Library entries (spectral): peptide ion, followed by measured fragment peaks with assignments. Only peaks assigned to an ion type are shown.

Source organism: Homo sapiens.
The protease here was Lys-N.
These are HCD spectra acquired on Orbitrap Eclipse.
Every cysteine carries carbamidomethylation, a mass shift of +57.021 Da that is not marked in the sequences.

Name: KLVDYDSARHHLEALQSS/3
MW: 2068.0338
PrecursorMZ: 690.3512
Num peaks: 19
175.071 15 y2-H2O
193.081 43 y2
242.150 11 internal LQ
303.128 21 y3-H2O
456.283 12 b4
653.319 12 b11-NH3(2+)
661.833 43 b11(2+)
718.376 21 b12(2+)
718.871 33 b12(2+) 13C
774.387 13 b13-NH3(2+)
782.893 51 b13(2+)
809.906 20 b14-NH3(2+)
818.411 100 b14(2+)
866.441 14 y8-H2O
874.956 69 b15(2+)
914.434 17 y16(2+)
938.990 27 b16(2+)
939.484 34 b16(2+) 13C
970.976 12 y17(2+)
Conf.: very high, 99%

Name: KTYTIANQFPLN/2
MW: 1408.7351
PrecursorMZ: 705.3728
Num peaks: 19
120.081 63 imm. F
133.060 27 y1
136.076 19 imm. Y
183.148 67 internal PL-CO
185.127 8 internal IA
211.143 77 internal PL
215.139 6 internal TI
246.144 18 y2
314.144 10 internal ANQ
326.172 9 y3-NH3
343.197 100 y3
460.744 9 b8(2+)
490.266 13 y4
589.329 8 b5-H2O
607.342 25 b5
678.381 19 b6
903.454 11 b8-NH3
920.487 38 b8
1067.559 47 b9
Conf.: very high, 99%